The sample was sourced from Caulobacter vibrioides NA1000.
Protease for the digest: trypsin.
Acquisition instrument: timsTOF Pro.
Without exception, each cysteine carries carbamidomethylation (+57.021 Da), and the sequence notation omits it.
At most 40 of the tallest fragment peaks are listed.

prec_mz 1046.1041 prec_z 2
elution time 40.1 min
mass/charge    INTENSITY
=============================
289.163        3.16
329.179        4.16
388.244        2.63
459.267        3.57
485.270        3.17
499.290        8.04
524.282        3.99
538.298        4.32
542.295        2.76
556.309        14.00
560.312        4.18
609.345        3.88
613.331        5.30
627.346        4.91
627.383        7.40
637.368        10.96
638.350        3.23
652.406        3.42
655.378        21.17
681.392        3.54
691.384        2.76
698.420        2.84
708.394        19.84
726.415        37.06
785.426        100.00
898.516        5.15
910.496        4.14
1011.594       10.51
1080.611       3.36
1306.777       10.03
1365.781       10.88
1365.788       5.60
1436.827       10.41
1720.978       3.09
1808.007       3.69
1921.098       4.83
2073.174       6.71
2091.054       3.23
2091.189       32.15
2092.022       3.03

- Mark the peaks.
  [(289.16, "y2"), (459.27, "y4"), (560.31, "y5"), (785.43, "y7"), (898.52, "y8"), (1011.59, "y9"), (1365.79, "y13"), (1436.83, "y14"), (1720.98, "y17"), (1808.01, "y18"), (1921.10, "y19"), (499.29, "b5"), (556.31, "b6"), (655.38, "b7"), (726.42, "b8"), (910.50, "b10"), (1080.61, "b12"), (1306.78, "b14"), (538.30, "b6-H2O"), (637.37, "b7-H2O"), (638.35, "b7-NH3"), (627.38, "a7"), (698.42, "a8"), (2091.19, "precursor")]

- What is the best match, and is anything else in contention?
  AVLSQGVAPSGILIPQTAVNR
ID confidence: confident
Close rivals: none found

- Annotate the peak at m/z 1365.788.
  m/z 1365.788 is labelled y13, which refers to the last 13 residues (PSGILIPQTAVNR), charge 1+.

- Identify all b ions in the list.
  b5, b6, b7, b8, b10, b12 and b14.